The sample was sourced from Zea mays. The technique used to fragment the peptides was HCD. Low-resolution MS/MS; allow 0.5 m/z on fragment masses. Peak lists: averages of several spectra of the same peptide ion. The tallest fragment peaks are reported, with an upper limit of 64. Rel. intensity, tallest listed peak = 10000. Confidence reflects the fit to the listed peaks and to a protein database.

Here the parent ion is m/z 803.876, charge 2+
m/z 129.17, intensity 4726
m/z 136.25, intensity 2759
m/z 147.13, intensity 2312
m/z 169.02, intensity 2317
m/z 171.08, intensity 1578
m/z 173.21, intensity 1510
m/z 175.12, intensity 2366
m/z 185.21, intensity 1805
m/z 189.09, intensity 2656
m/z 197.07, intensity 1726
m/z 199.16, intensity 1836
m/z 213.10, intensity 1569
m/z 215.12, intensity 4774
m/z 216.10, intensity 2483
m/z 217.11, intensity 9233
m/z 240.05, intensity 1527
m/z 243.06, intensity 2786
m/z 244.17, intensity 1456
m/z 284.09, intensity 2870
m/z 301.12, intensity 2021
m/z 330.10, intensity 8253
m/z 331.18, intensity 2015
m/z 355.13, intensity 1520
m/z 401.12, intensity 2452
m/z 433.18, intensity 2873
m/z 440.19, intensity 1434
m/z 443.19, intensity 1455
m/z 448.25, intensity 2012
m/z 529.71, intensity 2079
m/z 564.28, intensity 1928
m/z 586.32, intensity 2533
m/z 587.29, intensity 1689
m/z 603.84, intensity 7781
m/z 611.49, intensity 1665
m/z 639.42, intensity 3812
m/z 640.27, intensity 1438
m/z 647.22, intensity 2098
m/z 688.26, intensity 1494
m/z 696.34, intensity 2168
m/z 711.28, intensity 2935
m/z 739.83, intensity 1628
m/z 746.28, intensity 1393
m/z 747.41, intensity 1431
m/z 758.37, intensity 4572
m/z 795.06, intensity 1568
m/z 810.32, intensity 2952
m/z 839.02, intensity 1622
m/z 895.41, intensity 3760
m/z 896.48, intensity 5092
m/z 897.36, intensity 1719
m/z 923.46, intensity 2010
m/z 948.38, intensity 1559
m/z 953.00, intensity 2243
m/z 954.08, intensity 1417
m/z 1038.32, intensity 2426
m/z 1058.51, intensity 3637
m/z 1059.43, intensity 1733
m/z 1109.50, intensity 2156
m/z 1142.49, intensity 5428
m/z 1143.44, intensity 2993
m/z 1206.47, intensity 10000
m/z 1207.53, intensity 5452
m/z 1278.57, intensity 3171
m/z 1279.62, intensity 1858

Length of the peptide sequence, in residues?
Its length is 14 residues.

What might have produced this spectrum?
{"SELAPADLVM[Oxidation]C[Carbamidomethyl]QEK": "confident, 99%"}

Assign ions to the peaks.
147.13 y1, 564.28 y4, 711.28 y5, 810.32 y6, 923.46 y7, 1038.32 y8, 1109.50 y9, 1206.47 y10, 603.84 y10^2, 639.42 y11^2, 217.11 b2, 330.10 b3, 401.12 b4, 896.48 b9, 129.17 y1-18, 189.09 a2, 795.06 p-18^2, 897.36 b9+i, 1207.53 y10+i

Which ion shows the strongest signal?
The signal at m/z 1206.47 corresponds to y10, namely the last 10 residues (PADLVMCQEK), charge 1+.

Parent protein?
DNA-directed RNA polymerase subunit beta' (rpoC1, P16024), residues 313 to 326.